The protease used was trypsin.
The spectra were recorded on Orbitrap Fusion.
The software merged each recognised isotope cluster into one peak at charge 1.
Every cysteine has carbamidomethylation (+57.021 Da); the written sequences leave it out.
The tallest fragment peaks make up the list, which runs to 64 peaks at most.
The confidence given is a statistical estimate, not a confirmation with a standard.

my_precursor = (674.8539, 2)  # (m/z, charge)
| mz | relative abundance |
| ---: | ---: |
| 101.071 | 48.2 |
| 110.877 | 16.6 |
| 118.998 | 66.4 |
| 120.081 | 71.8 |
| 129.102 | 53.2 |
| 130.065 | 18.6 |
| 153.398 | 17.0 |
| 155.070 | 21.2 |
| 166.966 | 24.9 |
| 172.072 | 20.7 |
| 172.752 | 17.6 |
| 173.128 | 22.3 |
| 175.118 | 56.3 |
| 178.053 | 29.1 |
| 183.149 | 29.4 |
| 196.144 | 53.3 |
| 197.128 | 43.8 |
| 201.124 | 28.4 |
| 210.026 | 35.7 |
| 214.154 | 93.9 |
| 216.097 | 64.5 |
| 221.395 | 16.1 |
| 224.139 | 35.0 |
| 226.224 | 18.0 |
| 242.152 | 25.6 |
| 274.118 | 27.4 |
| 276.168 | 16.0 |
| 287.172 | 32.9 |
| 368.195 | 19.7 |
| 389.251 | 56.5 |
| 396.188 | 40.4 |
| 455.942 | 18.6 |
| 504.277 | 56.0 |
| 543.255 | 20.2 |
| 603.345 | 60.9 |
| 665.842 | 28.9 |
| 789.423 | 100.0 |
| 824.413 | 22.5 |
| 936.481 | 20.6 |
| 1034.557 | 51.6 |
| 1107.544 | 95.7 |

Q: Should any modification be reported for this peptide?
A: No.

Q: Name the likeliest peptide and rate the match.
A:
* QLGNFWVDLTR, secure

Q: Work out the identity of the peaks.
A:
  101.07 a1
  120.08 Imm-F
  172.07 int. GN
  175.12 y1
  214.15 a2
  224.14 b2-H2O
  242.15 b2
  276.17 y2
  389.25 y3
  396.19 b4-NH3
  504.28 y4
  543.26 b5-NH3
  603.35 y5
  665.84 p-H2O^2
  789.42 y6
  936.48 y7
  1107.54 y9

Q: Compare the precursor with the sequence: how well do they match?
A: Using the theoretical m/z of 674.8540, one obtains an error of -0.2 ppm.

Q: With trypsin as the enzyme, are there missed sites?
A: No missed sites.